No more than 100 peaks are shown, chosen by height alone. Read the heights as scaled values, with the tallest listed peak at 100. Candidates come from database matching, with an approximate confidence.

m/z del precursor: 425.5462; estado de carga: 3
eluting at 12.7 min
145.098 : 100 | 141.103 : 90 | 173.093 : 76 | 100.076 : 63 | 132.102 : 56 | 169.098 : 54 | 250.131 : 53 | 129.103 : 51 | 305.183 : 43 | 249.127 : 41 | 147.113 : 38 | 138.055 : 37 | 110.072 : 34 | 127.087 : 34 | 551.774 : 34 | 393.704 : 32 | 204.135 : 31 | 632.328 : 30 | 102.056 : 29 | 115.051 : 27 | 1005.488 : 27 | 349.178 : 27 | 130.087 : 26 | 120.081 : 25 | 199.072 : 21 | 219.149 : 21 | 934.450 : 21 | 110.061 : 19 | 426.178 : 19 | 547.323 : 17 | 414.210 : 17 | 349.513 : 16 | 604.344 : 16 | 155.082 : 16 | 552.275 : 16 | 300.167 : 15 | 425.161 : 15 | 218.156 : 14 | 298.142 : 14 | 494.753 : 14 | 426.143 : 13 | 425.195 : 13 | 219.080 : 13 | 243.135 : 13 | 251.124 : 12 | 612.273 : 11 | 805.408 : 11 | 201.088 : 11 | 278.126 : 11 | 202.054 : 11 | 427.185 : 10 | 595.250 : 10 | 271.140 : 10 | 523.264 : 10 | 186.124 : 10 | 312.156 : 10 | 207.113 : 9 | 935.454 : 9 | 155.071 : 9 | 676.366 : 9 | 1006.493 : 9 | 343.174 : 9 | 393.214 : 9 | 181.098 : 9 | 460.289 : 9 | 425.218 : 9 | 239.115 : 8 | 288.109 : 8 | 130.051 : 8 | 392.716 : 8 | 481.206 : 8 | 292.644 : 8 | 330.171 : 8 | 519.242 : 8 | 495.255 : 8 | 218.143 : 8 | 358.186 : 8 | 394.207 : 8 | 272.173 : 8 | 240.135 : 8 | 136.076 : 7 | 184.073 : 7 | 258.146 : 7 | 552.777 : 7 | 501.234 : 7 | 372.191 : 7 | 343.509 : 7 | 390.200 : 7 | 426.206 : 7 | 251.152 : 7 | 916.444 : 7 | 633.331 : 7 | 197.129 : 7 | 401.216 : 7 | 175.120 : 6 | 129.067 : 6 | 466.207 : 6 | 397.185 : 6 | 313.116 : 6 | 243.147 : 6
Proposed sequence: ATPAEEEK(gg)TGK (almost certain)
Chemical formula: C52H87N15O22
Calculated monoisotopic mass: 1273.6150 Da
Explained intensity: 34%
Backbone bonds with an ion: 9 of 10
Source protein: Periodic tryptophan protein 2 homolog (PWP2, Q15269)
Position in protein: 261-271
Protein's organism: Homo sapiens
Observed mass: 1273.617 Da
Residues whose order the peaks leave open: A1-T2
Assigned peaks: a2 at 145.10 | b2 at 173.09 | y1-H2O at 129.10 | y3 at 305.18 | y1 at 147.11 | y9^2+ at 551.77 | y2 at 204.14 | immonium E at 102.06 | y8 at 1005.49 | y1-NH3 at 130.09 | y7 at 934.45 | y4 at 547.32 | b2-H2O at 155.08 | y9^2+ 13C at 552.28 | internal PAE at 298.14 | y6 at 805.41 | internal PAEE at 427.19 | y2-H2O at 186.12 | y7 13C at 935.45 | y5 at 676.37 | y8 13C at 1006.49 | y5-NH3^2+ at 330.17 | y9^2+ 13C2 at 552.78 | internal EEK(gg) at 501.23 | y7-H2O at 916.44 | internal K(gg)TG at 401.22

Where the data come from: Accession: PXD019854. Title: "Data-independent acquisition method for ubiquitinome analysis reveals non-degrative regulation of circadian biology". Species sampled: Homo sapiens. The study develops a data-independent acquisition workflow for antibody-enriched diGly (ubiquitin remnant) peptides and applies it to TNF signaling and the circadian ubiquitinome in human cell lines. Experimental condition: strain: U2OS; material: cells; treatment: MG132 (proteasome inhibitor); dose: 10 µM; time: 4 h; medium: DMEM with 10% fetal bovine serum; extract: diGly (K-ε-GG) antibody enrichment; fraction: pool P2. Proteins were digested with trypsin. MS instrument: Q Exactive | fragmentation: HCD.